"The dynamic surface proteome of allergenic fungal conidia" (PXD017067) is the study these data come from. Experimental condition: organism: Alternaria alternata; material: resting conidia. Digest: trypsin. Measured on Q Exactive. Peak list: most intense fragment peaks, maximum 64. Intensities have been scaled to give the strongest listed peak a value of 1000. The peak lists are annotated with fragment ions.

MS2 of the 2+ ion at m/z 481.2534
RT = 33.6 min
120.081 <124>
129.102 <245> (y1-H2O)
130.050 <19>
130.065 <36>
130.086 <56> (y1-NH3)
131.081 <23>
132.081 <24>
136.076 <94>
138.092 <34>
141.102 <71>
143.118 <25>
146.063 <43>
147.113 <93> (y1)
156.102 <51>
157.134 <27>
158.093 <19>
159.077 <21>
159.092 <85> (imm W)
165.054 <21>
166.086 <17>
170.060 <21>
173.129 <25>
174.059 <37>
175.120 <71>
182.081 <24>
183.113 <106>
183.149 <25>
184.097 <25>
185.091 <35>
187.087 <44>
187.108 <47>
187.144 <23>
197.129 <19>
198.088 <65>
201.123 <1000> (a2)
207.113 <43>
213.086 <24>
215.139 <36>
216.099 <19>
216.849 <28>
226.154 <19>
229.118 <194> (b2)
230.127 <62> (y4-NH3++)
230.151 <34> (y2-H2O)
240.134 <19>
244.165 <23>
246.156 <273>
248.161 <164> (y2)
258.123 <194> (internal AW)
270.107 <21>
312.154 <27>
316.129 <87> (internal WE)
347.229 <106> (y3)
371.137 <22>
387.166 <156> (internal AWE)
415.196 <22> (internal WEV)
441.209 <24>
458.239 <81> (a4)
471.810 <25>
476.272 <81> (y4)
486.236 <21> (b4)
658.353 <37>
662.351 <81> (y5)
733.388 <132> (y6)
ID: DLAWEVTK, 99%
Molecular formula: C44H68N10O14; Theoretical neutral mass: 960.4916 Da; Precursor error: +0.6 ppm; Source protein: Ribosomal protein L28e (AA0117_g4169, A0A177DIL3); Residues: 8-15; Measured neutral mass: 960.492 Da